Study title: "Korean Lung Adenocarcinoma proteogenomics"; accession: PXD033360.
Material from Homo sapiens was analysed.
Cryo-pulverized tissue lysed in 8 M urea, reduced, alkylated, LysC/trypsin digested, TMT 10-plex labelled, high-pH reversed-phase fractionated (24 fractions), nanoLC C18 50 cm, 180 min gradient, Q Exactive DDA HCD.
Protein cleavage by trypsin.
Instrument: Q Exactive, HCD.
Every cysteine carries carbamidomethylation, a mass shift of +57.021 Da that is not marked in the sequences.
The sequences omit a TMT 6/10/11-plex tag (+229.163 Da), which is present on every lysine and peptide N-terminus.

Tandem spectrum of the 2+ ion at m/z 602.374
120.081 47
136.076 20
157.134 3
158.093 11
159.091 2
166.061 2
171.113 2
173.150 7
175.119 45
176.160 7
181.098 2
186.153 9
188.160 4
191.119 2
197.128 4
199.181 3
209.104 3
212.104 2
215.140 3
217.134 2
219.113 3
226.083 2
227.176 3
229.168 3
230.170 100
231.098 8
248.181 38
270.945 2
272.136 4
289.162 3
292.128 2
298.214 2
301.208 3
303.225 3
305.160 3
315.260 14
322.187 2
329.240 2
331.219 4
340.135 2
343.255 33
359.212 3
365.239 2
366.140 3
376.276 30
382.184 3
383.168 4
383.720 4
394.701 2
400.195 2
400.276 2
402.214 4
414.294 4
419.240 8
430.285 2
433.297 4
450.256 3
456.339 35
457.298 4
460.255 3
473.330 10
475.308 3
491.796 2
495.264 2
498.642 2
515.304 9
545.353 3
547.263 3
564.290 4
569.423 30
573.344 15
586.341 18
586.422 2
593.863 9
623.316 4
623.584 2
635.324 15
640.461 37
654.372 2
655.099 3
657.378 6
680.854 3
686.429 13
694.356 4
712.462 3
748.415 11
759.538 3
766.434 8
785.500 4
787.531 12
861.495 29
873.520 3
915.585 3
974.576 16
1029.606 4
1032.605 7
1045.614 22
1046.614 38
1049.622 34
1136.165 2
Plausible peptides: {"LLIAFQNR": "high, 99%"}
Modified residues: only the fixed ones | Chemical formula: C53[13C]4H95N14[15N]O13 | Intensity explained: 48% | Backbone bonds with an ion: 7 of 7 | Source protein: E3 SUMO-protein ligase CBX4 (CBX4, O00257) | Precursor neutral mass: 1202.733 Da | Order taken from the database: none
Peak labels: 120.081 imm. F; 158.093 y1-NH3; 175.119 y1; 230.170 cleaved tag; 272.136 y2-NH3; 289.162 y2; 298.214 internal LIA; 315.260 a1; 343.255 b1; 400.195 y3-NH3; 456.339 b2; 460.255 internal IAFQ; 547.263 y4-NH3; 564.290 y4; 569.423 b3; 593.863 precursor-NH3(2+); 635.324 y5; 640.461 b4; 748.415 y6; 759.538 a5; 787.531 b5; 861.495 y7; 915.585 b6